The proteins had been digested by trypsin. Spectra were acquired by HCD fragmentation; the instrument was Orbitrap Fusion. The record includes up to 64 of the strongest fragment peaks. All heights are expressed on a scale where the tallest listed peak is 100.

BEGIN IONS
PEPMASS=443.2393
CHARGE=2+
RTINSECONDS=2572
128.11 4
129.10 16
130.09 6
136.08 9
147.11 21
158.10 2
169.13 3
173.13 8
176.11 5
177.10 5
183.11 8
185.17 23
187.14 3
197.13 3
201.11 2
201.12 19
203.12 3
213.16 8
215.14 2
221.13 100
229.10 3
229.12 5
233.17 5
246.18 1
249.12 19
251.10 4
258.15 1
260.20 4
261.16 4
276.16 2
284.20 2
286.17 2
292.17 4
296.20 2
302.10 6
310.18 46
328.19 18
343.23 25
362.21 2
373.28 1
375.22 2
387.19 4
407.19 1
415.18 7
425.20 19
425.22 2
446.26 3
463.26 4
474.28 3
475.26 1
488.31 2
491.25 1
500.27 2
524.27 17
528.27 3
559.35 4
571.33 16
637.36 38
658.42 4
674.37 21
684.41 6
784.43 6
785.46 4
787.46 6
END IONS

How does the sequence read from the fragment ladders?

Precursor at m/z 443.2393 and 2+, hence neutral mass 884.464 Da.

y-ion series, C-terminus onward, starting at 19.018 (water plus a proton):
y1 147.11: +128.09 = K
y2 310.18: +163.07 = Y
y3 425.20: +115.02 = D
y4 524.27: +99.07 = V
y5 637.36: +113.09 = L/I
y6 784.43: +147.07 = F
MH+ exceeds the last y ion by 101.04, corresponding to T

The b-ion series, read from the N-terminus, with a start of 1.007 (one proton):
b2 249.12: +248.11 = a gap that could be F + T
b3 362.21: +113.09 = L/I

The peptide matched here is TFLVDYK; its mass is calculated as 884.464 Da. Telling L from I takes more than these masses.

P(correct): 0.99
Peak labels: 147.11 y1, 310.18 y2, 425.20 y3, 524.27 y4, 637.36 y5, 784.43 y6, 249.12 b2, 362.21 b3, 129.10 y1-H2O, 130.09 y1-NH3, 292.17 y2-H2O, 407.19 y3-H2O, 221.13 a2, 185.17 internal-LV-CO, 213.16 internal-LV, 233.17 internal-FL-CO, 261.16 internal-FL, 328.19 internal-LVD, 475.26 internal-FLVD, 491.25 internal-LVDY, 136.08 immonium Y
Likely also present: VTLPMPVK (2+, m/z 442.77): 201.12 b2, 246.18 y2, 343.23 y3, 474.28 y4, 571.33 y5, 684.41 y6, 785.46 y7